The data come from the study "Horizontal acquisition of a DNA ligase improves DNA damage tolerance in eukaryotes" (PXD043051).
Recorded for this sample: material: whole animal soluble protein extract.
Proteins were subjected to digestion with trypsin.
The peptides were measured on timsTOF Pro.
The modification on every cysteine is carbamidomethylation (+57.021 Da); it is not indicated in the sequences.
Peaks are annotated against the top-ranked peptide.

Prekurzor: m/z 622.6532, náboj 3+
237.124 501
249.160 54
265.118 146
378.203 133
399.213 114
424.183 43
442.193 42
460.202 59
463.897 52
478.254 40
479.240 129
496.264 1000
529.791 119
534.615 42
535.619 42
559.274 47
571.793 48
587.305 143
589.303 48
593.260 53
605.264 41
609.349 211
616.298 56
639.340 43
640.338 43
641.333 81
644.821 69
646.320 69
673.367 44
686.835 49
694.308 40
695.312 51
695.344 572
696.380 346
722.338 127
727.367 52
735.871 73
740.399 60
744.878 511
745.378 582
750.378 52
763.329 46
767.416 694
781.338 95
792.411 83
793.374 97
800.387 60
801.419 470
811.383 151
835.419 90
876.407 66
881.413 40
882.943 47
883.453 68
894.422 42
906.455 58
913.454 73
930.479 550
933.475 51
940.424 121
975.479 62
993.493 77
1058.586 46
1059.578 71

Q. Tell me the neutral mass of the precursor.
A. Using (m/z − 1.00728) × 3, the mass is 1864.938 Da.

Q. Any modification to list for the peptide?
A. No, there is none to report.

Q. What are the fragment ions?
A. 399.213 y3 +HSR, 496.264 y4 +P, 609.349 y5 +L, 696.380 y6 +S, 767.416 y7 +A, 930.479 y8 +Y, 1058.586 y9 +K, 529.791 y9++, 587.305 y10++ +D, 644.821 y11++ +D, 695.344 y12++ +T, 744.878 y13++ +V, 801.419 y14++ +I, 534.615 y14+++, 882.943 y15++ +Y, 265.118 b2 +TY, 378.203 b3 +I, 478.254 y4-H2O, 479.240 y4-NH3, 913.454 y8-NH3, 686.835 y12-NH3++, 735.871 y13-H2O++, 792.411 y14-H2O++, 237.124 a2, 933.475 parent++, 460.202 int TDDK, 745.378 y13++ isotope, 883.453 y15++ isotope

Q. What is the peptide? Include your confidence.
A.
#1 TYIVTDDKYASLPHSR [secure, 99%]